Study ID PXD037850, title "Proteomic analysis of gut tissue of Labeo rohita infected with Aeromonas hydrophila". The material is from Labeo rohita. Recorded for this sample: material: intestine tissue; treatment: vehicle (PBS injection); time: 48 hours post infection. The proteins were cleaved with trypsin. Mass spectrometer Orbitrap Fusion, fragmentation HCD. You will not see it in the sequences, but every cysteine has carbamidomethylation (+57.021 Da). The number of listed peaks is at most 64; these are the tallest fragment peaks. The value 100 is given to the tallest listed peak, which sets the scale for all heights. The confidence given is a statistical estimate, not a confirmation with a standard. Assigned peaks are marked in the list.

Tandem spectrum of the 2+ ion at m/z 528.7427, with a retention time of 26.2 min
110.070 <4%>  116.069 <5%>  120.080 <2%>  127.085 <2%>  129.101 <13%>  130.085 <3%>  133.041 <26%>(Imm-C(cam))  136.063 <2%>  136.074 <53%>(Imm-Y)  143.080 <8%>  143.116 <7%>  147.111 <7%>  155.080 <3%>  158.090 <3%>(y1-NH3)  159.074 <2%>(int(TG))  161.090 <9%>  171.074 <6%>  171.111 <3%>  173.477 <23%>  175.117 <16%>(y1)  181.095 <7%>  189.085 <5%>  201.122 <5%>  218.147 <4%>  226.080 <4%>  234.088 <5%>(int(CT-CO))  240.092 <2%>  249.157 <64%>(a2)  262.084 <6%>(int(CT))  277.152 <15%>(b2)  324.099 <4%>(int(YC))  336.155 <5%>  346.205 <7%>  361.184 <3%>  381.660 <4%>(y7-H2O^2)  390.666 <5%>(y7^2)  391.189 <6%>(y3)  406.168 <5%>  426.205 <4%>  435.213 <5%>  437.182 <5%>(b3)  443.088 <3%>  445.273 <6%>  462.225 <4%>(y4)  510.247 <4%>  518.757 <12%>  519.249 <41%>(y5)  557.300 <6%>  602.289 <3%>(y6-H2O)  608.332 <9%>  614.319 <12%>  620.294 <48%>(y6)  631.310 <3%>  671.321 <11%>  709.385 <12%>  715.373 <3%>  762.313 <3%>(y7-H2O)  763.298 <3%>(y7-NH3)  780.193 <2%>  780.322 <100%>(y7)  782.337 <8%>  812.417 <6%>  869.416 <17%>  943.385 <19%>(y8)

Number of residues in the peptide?
Peptide length = 9 residues.

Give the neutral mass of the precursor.
Multiplying (m/z − 1.00728) by 2 gives a neutral mass of 1055.471 Da.

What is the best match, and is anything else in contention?
LYCTGASER
Estimated confidence: firm
Runners-up: n/a

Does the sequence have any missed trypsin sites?
No site was missed.

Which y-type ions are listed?
y1, y3, y4, y5, y6, y7 and y8.

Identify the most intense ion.
The signal at m/z 780.322 is annotated y7: the last 7 residues (CTGASER), charge 1+.